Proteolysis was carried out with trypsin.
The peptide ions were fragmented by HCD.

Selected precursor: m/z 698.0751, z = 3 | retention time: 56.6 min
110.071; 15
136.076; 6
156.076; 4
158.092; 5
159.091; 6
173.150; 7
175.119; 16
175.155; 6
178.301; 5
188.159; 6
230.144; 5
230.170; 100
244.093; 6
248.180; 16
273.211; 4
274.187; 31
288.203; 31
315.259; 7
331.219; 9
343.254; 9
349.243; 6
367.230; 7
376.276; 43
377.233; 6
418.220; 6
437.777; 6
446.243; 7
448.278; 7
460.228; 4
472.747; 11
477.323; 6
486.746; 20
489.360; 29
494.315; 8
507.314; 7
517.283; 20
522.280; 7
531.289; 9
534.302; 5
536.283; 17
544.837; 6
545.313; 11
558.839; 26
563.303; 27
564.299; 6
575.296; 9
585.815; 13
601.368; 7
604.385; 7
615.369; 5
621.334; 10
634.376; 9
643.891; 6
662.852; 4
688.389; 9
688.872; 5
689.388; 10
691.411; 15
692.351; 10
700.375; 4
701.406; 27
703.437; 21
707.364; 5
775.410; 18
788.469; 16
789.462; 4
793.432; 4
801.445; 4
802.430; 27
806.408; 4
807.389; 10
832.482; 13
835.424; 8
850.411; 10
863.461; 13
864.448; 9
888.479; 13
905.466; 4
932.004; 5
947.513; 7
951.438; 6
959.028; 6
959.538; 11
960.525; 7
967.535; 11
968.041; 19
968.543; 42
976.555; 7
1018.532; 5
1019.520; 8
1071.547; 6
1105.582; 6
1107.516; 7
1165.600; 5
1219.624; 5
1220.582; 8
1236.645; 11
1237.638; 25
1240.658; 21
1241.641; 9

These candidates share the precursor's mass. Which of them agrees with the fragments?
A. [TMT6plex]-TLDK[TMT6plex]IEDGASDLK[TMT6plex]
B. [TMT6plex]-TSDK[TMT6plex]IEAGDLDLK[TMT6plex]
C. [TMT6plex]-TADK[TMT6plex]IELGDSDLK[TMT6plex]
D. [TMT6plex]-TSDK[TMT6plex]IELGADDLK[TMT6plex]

Candidate C: [TMT6plex]-TADK[TMT6plex]IELGDSDLK[TMT6plex]. Per candidate, the matched b and y ions number 7 for A, 8 for B, 17 for C and 6 for D.

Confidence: confident, 99%
Assigned peaks:
376.28 y1
489.36 y2
604.39 y3
691.41 y4
863.46 y6
976.56 y7
1105.58 y8
788.47 y10++
331.22 b1
517.28 b3
437.78 b4++
494.32 b5++
558.84 b6++
615.37 b7++
643.89 b8++
701.41 b9++
802.43 b11++
959.54 y7-NH3
793.43 b11-H2O++
230.17 intact tag